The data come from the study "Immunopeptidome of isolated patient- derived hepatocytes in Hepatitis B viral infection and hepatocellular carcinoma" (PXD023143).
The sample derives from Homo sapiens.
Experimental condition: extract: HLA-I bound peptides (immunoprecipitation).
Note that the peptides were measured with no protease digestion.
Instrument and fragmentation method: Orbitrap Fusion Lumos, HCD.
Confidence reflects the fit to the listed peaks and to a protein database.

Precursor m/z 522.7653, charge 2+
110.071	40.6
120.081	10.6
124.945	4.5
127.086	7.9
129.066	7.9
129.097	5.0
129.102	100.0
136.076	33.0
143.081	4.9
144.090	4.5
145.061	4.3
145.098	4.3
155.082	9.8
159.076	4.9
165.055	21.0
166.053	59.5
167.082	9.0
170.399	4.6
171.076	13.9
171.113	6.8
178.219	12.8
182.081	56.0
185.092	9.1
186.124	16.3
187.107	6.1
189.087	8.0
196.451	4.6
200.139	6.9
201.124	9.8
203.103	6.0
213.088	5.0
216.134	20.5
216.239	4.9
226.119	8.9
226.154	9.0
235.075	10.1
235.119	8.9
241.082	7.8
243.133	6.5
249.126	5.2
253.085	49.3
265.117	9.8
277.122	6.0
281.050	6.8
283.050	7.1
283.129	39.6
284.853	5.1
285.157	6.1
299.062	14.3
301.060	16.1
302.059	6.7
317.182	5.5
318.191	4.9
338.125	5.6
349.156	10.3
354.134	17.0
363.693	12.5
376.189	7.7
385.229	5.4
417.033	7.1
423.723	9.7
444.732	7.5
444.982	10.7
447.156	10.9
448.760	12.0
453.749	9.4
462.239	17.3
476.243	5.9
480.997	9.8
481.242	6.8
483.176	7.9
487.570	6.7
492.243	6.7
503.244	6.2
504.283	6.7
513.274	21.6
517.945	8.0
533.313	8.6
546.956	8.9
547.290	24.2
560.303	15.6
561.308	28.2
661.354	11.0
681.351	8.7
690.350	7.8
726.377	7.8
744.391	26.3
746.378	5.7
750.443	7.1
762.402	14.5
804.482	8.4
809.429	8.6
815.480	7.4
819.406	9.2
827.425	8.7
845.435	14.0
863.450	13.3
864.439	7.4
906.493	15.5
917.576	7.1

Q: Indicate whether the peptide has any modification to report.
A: Modifications to report: none.

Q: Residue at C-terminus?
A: Y, tyrosine.

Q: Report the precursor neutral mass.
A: It comes to 1043.516 Da, via (m/z − 1.00728) × 2.

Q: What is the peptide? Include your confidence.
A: SKTGSVTTTY
Confidence: 99%

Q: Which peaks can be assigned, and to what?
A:
182.08: y1
283.13: y2
216.13: b2
317.18: b3
560.30: b6
661.35: b7
762.40: b8
863.45: b9
265.12: y2-18
744.39: b8-18
845.44: b9-18
136.08: Imm-Y

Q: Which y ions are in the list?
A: y1 and y2.

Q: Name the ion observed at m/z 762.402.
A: Assignment for m/z 762.402: b8, i.e. the first 8 residues (SKTGSVTT), charge 1+.